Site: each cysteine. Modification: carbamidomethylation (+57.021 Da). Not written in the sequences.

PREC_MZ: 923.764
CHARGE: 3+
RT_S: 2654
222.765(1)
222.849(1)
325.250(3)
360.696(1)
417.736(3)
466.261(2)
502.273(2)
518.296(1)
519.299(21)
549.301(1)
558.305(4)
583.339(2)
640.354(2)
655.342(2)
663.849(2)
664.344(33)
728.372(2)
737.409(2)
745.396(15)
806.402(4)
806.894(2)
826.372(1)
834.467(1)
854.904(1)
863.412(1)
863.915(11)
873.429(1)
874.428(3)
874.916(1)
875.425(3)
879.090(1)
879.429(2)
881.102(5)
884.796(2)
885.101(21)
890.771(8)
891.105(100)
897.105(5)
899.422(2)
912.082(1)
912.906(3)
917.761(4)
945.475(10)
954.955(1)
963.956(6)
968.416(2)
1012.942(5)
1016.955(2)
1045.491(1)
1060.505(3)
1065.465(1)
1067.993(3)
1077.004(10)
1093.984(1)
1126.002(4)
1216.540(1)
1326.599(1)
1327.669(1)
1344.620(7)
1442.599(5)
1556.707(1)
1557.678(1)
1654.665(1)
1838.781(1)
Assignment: R(+6.02)R(+6.02)EEGPPPPSPDGASS(+79.97)DAEPEPPSGR(+6.02) (55%) / R(+6.02)R(+6.02)EEGPPPPSPDGAS(+79.97)SDAEPEPPSGR(+6.02) (45%)
Protein: Structural maintenance of chromosomes protein 4 (SMC4, Q9NTJ3)
Peak assignments, assuming the first: 325.250 -> b2+ | 360.696 -> b6-NH3++ | 417.736 -> b7++ | 466.261 -> b8++ | 502.273 -> y5-NH3+ | 519.299 -> y5+ | 549.301 -> b10-H2O++ | 558.305 -> b10++ | 583.339 -> b4+ | 640.354 -> b5+ | 655.342 -> b12-H2O++ | 664.344 -> b12++ | 728.372 -> b14++ | 737.409 -> b6+ | 745.396 -> y7+ | 806.402 -> b16-H3PO4++ | 834.467 -> b7+ | 863.915 -> b17-H3PO4++ | 874.428 -> y8+ | 875.425 -> y8+ 13C | 891.105 -> prec-H3PO4+++ | 899.422 -> b18-H3PO4++ | 912.906 -> b17++ | 917.761 -> prec-H2O+++ | 945.475 -> y9+ | 963.956 -> b19-H3PO4++ | 968.416 -> y19++ | 1012.942 -> b19++ | 1060.505 -> y10+ | 1065.465 -> y21++ | 1077.004 -> b21-H3PO4++ | 1093.984 -> y22++ | 1126.002 -> b21++ | 1216.540 -> y12-H3PO4+ | 1327.669 -> b12+ | 1344.620 -> y14-H3PO4+ | 1442.599 -> y14+ | 1556.707 -> y16-H3PO4+ | 1654.665 -> y16+ | 1838.781 -> y18+

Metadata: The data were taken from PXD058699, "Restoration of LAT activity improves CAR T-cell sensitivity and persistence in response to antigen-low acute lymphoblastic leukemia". Sample source (organism): Homo sapiens. Sample conditions: strain: Jurkat (CD22BBz CAR clone) co-incubated with NALM6; material: cells; time: 15 min co-incubation; extract: phosphopeptides (TiO2 and Fe-NTA enrichment); fraction: high pH fraction 11. Enzyme used for proteolysis: trypsin. Which instrument and fragmentation? Q Exactive HF-X and HCD.